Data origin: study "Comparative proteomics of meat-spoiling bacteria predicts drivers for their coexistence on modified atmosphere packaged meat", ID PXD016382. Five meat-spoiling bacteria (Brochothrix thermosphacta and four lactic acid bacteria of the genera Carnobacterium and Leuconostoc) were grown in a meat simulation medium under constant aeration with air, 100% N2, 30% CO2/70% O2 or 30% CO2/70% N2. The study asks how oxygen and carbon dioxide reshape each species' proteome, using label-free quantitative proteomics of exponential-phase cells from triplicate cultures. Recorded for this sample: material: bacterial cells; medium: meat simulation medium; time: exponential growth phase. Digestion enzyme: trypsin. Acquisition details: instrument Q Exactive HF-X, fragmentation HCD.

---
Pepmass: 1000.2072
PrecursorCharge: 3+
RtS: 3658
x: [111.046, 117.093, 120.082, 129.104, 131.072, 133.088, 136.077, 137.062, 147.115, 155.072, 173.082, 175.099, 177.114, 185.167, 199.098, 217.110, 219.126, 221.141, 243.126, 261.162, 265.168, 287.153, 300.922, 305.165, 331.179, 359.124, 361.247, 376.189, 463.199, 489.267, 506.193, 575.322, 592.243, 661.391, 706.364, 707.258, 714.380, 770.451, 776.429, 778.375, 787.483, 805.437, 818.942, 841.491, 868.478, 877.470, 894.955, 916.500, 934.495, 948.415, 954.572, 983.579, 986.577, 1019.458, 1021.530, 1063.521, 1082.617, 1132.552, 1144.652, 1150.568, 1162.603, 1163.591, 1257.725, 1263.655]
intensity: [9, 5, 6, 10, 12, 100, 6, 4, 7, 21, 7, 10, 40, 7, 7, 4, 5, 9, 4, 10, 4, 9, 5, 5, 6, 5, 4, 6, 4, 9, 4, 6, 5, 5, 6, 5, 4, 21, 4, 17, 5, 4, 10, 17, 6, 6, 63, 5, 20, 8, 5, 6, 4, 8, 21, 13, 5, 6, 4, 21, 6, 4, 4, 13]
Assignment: LKGIDFLAQGTLYTDVIESGTDTAQTIK
How sure: 99%
Modified residues: none
Elemental formula: C133H216N32O46
Calculated mass: 2997.5546 Da
Mass error: +15.0 ppm
Bonds covered: 14 of 27
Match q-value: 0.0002
Protein match: GMP synthase [glutamine-hydrolyzing] (guaA, A0AAW9K3B7)
Protein positions: 322-349
Protein's organism: Carnobacterium maltaromaticum
Labelled peaks: 147.12 -> y1; 361.25 -> y3; 661.39 -> y6; 776.43 -> y7; 877.47 -> y8; 934.50 -> y9; 1021.53 -> y10; 1150.57 -> y11; 1263.66 -> y12; 787.48 -> b7; 986.58 -> b9; 1144.65 -> b11; 1257.73 -> b12; 818.94 -> b15^2; 868.48 -> b16^2; 129.10 -> y1-H2O; 1132.55 -> y11-H2O; 770.45 -> b7-NH3; 841.49 -> b8-NH3; 916.50 -> b17-NH3^2; 376.19 -> internal-IDF; 120.08 -> imm(F); 136.08 -> imm(Y)